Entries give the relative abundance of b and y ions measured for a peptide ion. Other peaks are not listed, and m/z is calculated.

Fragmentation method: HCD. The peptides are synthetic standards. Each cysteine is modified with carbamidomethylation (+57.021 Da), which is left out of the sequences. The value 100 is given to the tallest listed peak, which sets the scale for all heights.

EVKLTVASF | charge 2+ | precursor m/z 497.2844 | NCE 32
765.451 / 4 [y7]
741.451 / 5 [b7]
571.345 / 5 [b5]
470.297 / 7 [b4]
324.155 / 4 [y3]
253.118 / 62 [y2]
166.086 / 100 [y1]

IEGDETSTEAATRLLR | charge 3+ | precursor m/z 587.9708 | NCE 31
824.910 / 51 [y15++]
760.389 / 100 [y14++]
731.878 / 5 [y13++]
674.365 / 19 [y12++]
609.844 / 13 [y11++]
559.320 / 8 [y10++]
515.804 / 2 [y9++]
400.759 / 3 [y7++]
243.134 / 10 [b2]
175.119 / 5 [y1]

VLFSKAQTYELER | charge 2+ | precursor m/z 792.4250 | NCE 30
1371.690 / 26 [y11]
1224.622 / 36 [y10]
1137.590 / 22 [y9]
1009.495 / 100 [y8]
938.458 / 38 [y7]
810.399 / 22 [y6]
774.451 / 3 [b7]
742.891 / 17 [y12++]
709.352 / 12 [y5]
686.349 / 64 [y11++]
646.392 / 13 [b6]
612.815 / 25 [y10++]
575.355 / 5 [b5]
569.299 / 20 [y9++]
546.288 / 6 [y4]
447.260 / 9 [b4]
417.246 / 10 [y3]
360.228 / 16 [b3]
304.162 / 5 [y2]
213.160 / 53 [b2]
175.119 / 19 [y1]

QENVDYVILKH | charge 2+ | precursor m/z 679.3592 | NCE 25
1229.652 / 5 [y10]
1202.642 / 5 [b10]
1100.610 / 43 [y9]
986.567 / 16 [y8]
961.463 / 11 [b8]
887.499 / 70 [y7]
848.378 / 11 [b7]
772.472 / 41 [y6]
749.310 / 5 [b6]
615.330 / 11 [y10++]
609.408 / 22 [y5]
601.824 / 3 [b10++]
586.247 / 8 [b5]
550.809 / 19 [y9++]
510.340 / 30 [y4]
493.787 / 3 [y8++]
471.220 / 14 [b4]
397.256 / 30 [y3]
372.151 / 14 [b3]
284.172 / 30 [y2]
258.108 / 32 [b2]
156.077 / 100 [y1]

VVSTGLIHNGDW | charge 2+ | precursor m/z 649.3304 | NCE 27
1198.585 / 6 [y11]
1099.517 / 100 [y10]
1093.564 / 8 [b11]
1012.485 / 19 [y9]
911.437 / 22 [y8]
854.416 / 4 [y7]
807.472 / 2 [b8]
741.331 / 10 [y6]
628.247 / 16 [y5]
599.796 / 3 [y11++]
557.329 / 3 [b6]
550.262 / 6 [y10++]
491.188 / 1 [y4]
377.146 / 2 [y3]
320.124 / 3 [y2]
286.176 / 8 [b3]
205.097 / 12 [y1]
199.144 / 55 [b2]

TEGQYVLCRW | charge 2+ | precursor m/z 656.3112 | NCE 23
1210.567 / 1 [y9]
1107.525 / 4 [b9]
1081.525 / 72 [y8]
1024.503 / 8 [y7]
951.424 / 3 [b8]
896.445 / 73 [y6]
791.393 / 6 [b7]
733.381 / 65 [y5]
678.309 / 19 [b6]
634.313 / 100 [y4]
605.787 / 7 [y9++]
579.241 / 23 [b5]
554.266 / 17 [b9++]
541.266 / 22 [y8++]
521.229 / 51 [y3]
512.755 / 5 [y7++]
448.726 / 3 [y6++]
416.178 / 37 [b4]
361.198 / 22 [y2]
288.119 / 13 [b3]
231.098 / 93 [b2]
205.097 / 6 [y1]